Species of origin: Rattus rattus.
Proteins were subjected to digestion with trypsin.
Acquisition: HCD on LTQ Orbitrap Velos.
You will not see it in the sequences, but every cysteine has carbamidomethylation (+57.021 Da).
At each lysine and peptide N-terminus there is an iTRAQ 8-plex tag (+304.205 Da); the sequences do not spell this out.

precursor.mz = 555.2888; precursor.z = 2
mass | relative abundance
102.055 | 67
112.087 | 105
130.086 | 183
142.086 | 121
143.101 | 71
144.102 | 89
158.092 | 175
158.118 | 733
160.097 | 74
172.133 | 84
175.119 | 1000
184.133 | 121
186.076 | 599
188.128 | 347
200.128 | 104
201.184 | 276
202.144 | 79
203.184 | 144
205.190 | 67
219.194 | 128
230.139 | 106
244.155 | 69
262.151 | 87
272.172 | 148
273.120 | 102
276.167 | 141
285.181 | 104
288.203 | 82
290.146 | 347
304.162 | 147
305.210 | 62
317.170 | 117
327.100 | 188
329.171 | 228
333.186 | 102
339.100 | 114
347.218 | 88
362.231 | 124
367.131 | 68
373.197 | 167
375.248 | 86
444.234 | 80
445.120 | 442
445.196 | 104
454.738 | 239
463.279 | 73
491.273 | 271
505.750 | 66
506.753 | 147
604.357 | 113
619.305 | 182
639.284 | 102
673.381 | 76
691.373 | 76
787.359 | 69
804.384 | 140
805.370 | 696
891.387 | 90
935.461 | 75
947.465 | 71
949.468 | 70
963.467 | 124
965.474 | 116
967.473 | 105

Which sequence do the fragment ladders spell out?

For the precursor at m/z 555.2888 in charge state 2+, the neutral mass is 1108.563 Da.

y series, read from the C-terminus, starting from water plus a proton (19.018):
y1 175.119: +156.101 = R
y2 290.146: +115.027 = D
y 619.305: +329.159 = residues left unassigned
Subtract the last y ion from the whole peptide (MH+): 490.27 = a gap, perhaps W, or A + D, or E + G, after taking off the terminal +304.21

Stepping through the b ions from the N-terminus, beginning from a proton (1.007):
b1 362.231: +361.224 = G with the terminal +304.21
b2 491.273: +129.042 = E
b3 604.357: +113.084 = L/I
b4 691.373: +87.016 = S
b6 935.461: +244.088 = a gap, perhaps D + E, or M(+15.99) + P
Final b -> MH+ less water: 156.10 = R

Given the precursor mass, the b ion at 691.373 and the y ion at 290.146 break bonds that are 129.06 apart: E

The spectrum is assigned to GELSEDR, calculated mass 1108.567 Da. The masses do not tell L from I, so that choice is not read from the ladders.

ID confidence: 99%
Matched peaks: 175.119 [y1], 290.146 [y2], 619.305 [y5], 362.231 [b1], 491.273 [b2], 604.357 [b3], 691.373 [b4], 935.461 [b6], 158.092 [y1-NH3], 273.120 [y2-NH3], 673.381 [b4-H2O], 463.279 [a2], 445.196 [internal LSED], 102.055 [immonium E], 112.087 [immonium R-NH3], 305.210 [whole tag]